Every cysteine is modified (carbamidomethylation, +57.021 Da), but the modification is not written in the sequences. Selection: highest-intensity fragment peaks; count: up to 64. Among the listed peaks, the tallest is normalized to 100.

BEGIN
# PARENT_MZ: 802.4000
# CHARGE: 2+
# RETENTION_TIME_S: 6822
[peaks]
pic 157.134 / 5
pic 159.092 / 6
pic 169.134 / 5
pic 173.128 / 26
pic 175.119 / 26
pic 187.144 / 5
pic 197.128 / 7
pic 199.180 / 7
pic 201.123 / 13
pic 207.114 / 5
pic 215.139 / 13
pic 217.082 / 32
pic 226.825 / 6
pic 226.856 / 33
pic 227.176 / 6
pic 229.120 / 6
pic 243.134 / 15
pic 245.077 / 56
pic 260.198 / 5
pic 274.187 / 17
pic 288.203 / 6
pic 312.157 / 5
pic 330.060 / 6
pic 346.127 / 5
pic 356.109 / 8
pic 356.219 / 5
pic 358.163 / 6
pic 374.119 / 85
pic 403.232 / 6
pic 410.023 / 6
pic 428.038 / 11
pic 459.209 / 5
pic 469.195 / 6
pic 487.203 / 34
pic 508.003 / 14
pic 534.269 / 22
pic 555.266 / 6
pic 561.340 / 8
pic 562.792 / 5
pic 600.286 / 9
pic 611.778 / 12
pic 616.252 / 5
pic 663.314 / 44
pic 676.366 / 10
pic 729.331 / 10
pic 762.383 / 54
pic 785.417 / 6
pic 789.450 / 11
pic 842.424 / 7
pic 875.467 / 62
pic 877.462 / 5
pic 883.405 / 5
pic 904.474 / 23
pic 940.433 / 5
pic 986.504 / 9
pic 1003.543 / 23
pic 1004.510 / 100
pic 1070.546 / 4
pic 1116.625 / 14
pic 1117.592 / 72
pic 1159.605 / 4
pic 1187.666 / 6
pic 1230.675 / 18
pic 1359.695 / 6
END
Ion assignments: y1 = 175.119, internal-LL-CO = 199.180, internal-VE-CO = 201.123, internal-EL-CO = 215.139, a2 = 217.082, internal-LL = 227.176, internal-VE = 229.120, internal-EL = 243.134, b2 = 245.077, y2 = 274.187, a3 = 346.127, b3-H2O = 356.109, internal-ELL = 356.219, b3 = 374.119, y3 = 403.232, a4 = 459.209, b4-H2O = 469.195, b4 = 487.203, y4 = 534.269, b5 = 600.286, y5 = 663.314, b6 = 729.331, y6 = 762.383, y7 = 875.467, y8-H2O = 986.504, y8 = 1004.510, y9 = 1117.592, y10 = 1230.675
Peptide: DEELLELVEMEVR
Confidence in the match: firm, 99%
Intensity explained: 70% | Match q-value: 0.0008 | Protein match: Elongation factor Tu (tufA, P0A6N3) | Location: 143-155 | Precursor neutral mass: 1602.785 Da

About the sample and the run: The sample was taken from Escherichia coli. The peptides come from proteins digested with trypsin. Precursors were fragmented using HCD.